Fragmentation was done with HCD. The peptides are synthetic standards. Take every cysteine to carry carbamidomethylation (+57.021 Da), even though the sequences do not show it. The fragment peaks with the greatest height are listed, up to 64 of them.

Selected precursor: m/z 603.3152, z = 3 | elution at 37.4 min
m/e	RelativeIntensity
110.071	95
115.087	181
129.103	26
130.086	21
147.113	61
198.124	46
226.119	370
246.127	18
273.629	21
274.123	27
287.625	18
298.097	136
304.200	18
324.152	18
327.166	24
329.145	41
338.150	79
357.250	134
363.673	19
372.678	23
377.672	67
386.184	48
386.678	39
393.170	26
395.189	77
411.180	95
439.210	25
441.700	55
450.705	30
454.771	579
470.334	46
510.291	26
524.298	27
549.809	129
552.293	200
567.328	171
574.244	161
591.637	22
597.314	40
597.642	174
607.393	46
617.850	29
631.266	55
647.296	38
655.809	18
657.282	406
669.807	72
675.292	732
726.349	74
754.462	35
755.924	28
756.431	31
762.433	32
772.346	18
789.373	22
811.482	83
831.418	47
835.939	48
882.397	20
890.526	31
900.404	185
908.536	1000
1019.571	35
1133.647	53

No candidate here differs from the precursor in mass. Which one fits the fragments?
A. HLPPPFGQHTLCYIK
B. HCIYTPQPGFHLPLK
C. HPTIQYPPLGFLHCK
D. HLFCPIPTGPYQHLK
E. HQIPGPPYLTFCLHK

Answer: B, HCIYTPQPGFHLPLK. The b and y ion matches total 3 for A, 27 for B, 3 for C, 3 for D and 3 for E.

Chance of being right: 99%
Ions assigned: 110.071 Imm-H; 129.103 y1-H2O; 130.086 y1-NH3; 147.113 y1; 198.124 int PQ-CO; 226.119 int PQ; 246.127 int CI-CO; 274.123 int CI; 287.625 b4^2; 298.097 b2; 304.200 y5^2; 327.166 int TPQ; 329.145 b5-H2O^2; 338.150 b5^2; 357.250 y3; 377.672 b6-H2O^2; 386.678 b6^2; 393.170 b3-H2O; 411.180 b3; 439.210 int PGFH; 441.700 b7-H2O^2; 450.705 b7^2; 454.771 y8^2; 470.334 y4; 510.291 y9-NH3^2; 552.293 int PGFHL; 567.328 y10^2; 574.244 b4; 597.314 prec-H2O^3; 597.642 prec-NH3^3; 607.393 y5; 617.850 y11^2; 647.296 a5; 657.282 b5-H2O; 669.807 b11^2; 675.292 b5; 726.349 b12^2; 754.462 y6; 755.924 y13^2; 756.431 y13^2 isotope; 772.346 b6; 811.482 y7; 831.418 b14^2; 835.939 y14^2; 882.397 b7-H2O; 900.404 b7; 908.536 y8; 1019.571 y9-NH3; 1133.647 y10